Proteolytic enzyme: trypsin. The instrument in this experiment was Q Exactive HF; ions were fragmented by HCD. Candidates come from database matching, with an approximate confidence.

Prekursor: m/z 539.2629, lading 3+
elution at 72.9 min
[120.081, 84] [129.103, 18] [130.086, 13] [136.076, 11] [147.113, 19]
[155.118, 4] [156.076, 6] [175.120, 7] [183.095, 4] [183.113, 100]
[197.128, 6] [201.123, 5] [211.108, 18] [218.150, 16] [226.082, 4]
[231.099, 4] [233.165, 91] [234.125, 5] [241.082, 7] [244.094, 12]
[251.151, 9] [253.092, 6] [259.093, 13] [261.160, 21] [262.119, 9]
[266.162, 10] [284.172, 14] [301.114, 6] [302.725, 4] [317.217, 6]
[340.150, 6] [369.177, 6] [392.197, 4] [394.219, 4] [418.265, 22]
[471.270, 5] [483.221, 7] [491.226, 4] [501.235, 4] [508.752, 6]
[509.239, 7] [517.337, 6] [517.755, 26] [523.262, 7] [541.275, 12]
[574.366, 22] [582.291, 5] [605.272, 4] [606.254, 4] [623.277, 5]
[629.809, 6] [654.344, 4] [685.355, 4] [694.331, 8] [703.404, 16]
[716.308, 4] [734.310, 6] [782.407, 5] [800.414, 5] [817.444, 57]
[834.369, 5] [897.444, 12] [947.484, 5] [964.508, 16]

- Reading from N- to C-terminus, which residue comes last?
  Lysine, K.

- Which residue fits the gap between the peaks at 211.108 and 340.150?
  The spacing comes out at 129.042. That corresponds to glutamate (E), residue mass 129.043.

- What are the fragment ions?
  a2 = 183.113 | y8^2 = 517.755 | y1 = 147.113 | b2 = 211.108 | y1-H2O = 129.103 | y2 = 284.172 | y1-NH3 = 130.086 | y7 = 897.444 | y4 = 541.275 | y2-H2O = 266.162 | y11-H2O^2 = 694.331 | y4-H2O = 523.262 | y8-NH3^2 = 509.239 | y8-H2O^2 = 508.752 | y10-H2O^2 = 629.809 | b3 = 340.150 | b7 = 834.369 | y3-H2O = 394.219

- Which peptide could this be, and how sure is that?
  (-17.03)-QVEELHDQIEQHK [very high, 99%]

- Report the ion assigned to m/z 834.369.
  The m/z 834.369 peak is b7, meaning the first 7 residues (QVEELHD), charge 1+.

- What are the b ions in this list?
  b2, b3 and b7.

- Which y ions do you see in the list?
  y1, y2, y4, y7 and y8.

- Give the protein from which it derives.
  Myosin-11 (nmy-1, Q20641, Caenorhabditis elegans), residues 1203 to 1215.